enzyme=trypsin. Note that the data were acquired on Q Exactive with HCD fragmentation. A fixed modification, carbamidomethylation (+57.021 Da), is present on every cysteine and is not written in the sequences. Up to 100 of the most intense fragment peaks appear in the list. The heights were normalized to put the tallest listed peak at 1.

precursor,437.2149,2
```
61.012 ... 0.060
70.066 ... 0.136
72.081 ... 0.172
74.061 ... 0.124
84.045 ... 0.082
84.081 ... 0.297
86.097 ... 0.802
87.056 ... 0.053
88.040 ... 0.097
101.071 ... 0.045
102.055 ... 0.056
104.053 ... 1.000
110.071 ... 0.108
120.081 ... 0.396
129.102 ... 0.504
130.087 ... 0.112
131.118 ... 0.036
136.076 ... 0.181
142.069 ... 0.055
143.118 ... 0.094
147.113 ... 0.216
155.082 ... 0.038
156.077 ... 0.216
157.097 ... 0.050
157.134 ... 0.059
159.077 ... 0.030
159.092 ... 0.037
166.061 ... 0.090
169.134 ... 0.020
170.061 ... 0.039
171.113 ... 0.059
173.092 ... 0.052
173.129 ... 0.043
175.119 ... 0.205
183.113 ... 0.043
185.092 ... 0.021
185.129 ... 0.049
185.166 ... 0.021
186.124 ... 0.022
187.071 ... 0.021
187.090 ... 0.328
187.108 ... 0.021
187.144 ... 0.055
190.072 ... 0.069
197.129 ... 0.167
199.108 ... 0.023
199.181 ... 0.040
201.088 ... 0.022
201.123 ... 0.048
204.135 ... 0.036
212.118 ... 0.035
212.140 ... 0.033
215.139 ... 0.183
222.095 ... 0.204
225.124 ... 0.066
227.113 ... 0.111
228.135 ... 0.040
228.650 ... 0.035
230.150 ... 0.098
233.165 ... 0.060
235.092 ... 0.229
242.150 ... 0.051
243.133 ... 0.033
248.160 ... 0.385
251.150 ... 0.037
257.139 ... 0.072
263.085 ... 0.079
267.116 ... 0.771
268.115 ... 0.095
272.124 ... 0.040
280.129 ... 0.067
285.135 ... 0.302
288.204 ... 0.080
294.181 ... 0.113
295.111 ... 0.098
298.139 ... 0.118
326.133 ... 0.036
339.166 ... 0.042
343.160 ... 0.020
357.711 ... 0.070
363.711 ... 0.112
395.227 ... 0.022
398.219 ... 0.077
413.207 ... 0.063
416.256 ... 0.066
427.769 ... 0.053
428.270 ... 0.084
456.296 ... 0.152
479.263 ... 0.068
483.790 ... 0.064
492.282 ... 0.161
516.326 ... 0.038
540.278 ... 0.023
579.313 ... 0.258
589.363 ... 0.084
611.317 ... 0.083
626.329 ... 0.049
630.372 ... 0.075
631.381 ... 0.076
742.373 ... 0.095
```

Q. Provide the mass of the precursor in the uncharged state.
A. Subtract 1.00728 from the m/z and multiply the result by 2: 872.415 Da.

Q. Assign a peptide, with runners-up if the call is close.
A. MYSPTFK
Match confidence: 90%

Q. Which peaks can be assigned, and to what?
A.
y1 147.11
y2 294.18
y3 395.23
y4 492.28
y5 579.31
y6 742.37
b2 295.11
y1-H2O 129.10
y1-NH3 130.09
a2 267.12
P immonium 70.07
T immonium 74.06
K-NH3 immonium 84.08
M immonium 104.05
F immonium 120.08
Y immonium 136.08

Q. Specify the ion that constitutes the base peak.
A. The peak at m/z 104.053 is M immonium: the immonium ion of methionine.

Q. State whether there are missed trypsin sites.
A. No, none.

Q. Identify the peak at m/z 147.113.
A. The ion at m/z 147.113 is y1, corresponding to the last residue (K), charge 1+.

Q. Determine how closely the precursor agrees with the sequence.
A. From the calculated m/z, 437.2124, an error of +5.7 ppm follows.